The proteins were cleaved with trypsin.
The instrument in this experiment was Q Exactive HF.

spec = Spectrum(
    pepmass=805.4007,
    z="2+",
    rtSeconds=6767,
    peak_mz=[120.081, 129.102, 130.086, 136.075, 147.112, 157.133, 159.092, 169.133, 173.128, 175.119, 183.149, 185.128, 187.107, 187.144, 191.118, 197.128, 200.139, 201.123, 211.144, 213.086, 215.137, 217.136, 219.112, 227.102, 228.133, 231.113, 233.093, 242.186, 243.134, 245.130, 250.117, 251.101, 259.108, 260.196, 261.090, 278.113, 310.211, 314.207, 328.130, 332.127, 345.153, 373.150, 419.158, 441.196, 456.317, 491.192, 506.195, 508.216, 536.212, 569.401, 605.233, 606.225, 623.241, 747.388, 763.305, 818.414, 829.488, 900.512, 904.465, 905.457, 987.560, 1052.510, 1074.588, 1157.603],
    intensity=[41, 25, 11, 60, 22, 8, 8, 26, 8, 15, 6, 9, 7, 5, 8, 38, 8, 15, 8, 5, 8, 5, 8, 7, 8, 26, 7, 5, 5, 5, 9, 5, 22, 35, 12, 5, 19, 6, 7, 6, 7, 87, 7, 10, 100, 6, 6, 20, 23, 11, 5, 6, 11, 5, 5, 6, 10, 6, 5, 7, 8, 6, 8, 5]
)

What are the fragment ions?
y1 +K (147.11), y2 +L (260.20), y4 +PV (456.32), y5 +I (569.40), y7 +ME (829.49), y8 +A (900.51), y9 +S (987.56), y10 +S (1074.59), b2 +(-17.03)-QF (259.11), b3 +N (373.15), b4 +Y (536.21), b5 +S (623.24), y1-H2O (129.10), y1-NH3 (130.09), y2-H2O (242.19), b5-H2O (605.23), b7-H2O (763.31), a2 (231.11), a3 (345.15), a4 (508.22), PV-CO internal (169.13), IP-CO internal (183.15), PV internal (197.13), IP internal (211.14), EI-CO internal (215.14), ME-CO internal (233.09), EI internal (243.13), NY-CO internal (250.12), YS internal (251.10), ME internal (261.09), NY internal (278.11), IPV internal (310.21), AME internal (332.13), SAME internal (419.16), Imm-F (120.08), Imm-Y (136.08)

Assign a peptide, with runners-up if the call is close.
(-17.03)-QFNYSSAMEIPVLK
Posterior probability: 0.99